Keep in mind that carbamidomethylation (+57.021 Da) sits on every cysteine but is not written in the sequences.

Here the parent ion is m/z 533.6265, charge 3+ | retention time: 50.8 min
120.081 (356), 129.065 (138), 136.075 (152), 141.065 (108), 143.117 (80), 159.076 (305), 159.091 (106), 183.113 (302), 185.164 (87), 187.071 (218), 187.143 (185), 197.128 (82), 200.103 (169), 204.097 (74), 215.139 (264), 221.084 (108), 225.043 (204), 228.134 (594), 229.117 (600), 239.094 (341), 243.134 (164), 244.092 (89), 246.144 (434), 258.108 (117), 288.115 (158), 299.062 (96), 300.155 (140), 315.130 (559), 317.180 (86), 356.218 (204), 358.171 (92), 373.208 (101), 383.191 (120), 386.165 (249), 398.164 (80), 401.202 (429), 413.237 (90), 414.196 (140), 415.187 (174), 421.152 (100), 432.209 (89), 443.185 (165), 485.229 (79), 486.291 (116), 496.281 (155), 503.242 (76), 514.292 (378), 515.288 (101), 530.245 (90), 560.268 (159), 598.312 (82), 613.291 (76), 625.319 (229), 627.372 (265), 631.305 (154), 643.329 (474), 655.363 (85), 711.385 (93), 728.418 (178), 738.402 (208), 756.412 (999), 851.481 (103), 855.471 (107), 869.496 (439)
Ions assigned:
mz,ion
246.14,y2 +QV
317.18,y3 +A
432.21,y4 +N(deam)
503.24,y5 +A
560.27,y6 +G
631.31,y7 +A
215.14,b2 +IT
401.20,b4 +GE
514.29,b5 +I
627.37,b6 +L
756.41,b7 +E
869.50,b8 +I
228.13,y2-H2O
229.12,y2-NH3
300.16,y3-NH3
414.20,y4-H2O
415.19,y4-NH3
197.13,b2-H2O
383.19,b4-H2O
496.28,b5-H2O
738.40,b7-H2O
851.48,b8-H2O
187.14,a2
373.21,a4
486.29,a5
728.42,a7
129.07,AG internal
141.07,TG-H2O internal
159.08,TG internal
187.07,GE internal
200.10,AQ internal
243.13,EI internal
244.09,GAN(deam) internal
258.11,AN(deam)A internal
315.13,N(deam)AQ internal
356.22,EIL internal
386.17,AN(deam)AQ internal
413.24,GEIL internal
Top candidate: ITGEILEIVAGAN(deam)AQV
Confidence in the match: firm, 98%
Modified residues: deamidation on N13; Calculated monoisotopic mass: 1597.8563 Da; Bonds covered: 12 of 15; Neutral mass: 1597.858 Da

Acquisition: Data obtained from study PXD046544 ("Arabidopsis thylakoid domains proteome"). Origin (species): Arabidopsis thaliana. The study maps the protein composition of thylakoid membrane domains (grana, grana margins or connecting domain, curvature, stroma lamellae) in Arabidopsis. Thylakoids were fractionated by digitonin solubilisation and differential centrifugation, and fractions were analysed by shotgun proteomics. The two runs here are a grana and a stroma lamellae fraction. Experimental condition: strain: Col-0; genotype: wild type; material: thylakoid stroma lamellae fraction. The digest was prepared with trypsin. Note that the data were acquired on Q Exactive with HCD fragmentation.